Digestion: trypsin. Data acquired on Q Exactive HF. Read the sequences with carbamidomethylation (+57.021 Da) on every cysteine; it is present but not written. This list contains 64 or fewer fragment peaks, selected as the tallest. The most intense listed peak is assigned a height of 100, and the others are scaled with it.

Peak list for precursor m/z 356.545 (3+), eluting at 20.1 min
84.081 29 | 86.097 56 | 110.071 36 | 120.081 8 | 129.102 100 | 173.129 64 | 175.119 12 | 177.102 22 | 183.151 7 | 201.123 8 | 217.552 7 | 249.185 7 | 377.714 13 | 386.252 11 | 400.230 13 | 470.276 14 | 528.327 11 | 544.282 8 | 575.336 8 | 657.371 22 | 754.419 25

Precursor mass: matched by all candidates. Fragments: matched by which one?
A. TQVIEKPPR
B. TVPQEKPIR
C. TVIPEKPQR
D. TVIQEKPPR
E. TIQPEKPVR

C, that is, TVIPEKPQR. Matched b and y fragment ions: 1 for A, 2 for B, 7 for C, 4 for D and 1 for E.

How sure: 0.99
Fragment matches:
| m/z | ion |
|---|---|
| 84.08 | K-17 immonium |
| 86.10 | L/I immonium |
| 173.13 | a2 |
| 175.12 | y1 |
| 201.12 | b2 |
| 377.71 | y6^2 |
| 400.23 | y3 |
| 528.33 | y4 |
| 657.37 | y5 |
| 754.42 | y6 |